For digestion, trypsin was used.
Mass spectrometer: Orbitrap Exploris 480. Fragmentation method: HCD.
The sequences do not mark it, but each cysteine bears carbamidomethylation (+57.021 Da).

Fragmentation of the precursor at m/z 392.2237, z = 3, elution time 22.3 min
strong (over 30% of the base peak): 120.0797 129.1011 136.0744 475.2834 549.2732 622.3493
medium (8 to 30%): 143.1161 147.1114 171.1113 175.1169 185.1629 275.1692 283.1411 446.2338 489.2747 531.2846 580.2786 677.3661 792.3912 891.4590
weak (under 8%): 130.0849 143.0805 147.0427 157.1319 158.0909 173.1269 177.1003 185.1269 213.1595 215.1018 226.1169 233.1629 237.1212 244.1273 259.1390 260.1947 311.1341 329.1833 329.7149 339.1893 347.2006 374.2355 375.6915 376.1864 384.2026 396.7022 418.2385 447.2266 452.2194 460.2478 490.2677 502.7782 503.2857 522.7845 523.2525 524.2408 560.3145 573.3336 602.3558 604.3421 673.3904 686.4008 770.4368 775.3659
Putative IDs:
* IGLVDKPNYR, probability 0.99
Mods: none
Formula: C53H87N15O15
Explained intensity: 48%
Bonds covered: 8 of 9
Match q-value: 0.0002
Neutral mass: 1173.649 Da
Interpreted peaks:
136.0744	Y immonium
143.1161	a2
158.0909	y1-NH3
171.1113	b2
175.1169	y1
185.1629	LV-CO internal
213.1595	LV internal
215.1018	VD internal
244.1273	DK internal
339.1893	y5^2
396.7022	y6^2
446.2338	y7^2
452.2194	y3
502.7782	y8^2
531.2846	y9^2
549.2732	y4
677.3661	y5
775.3659	y6-NH3
792.3912	y6
891.4590	y7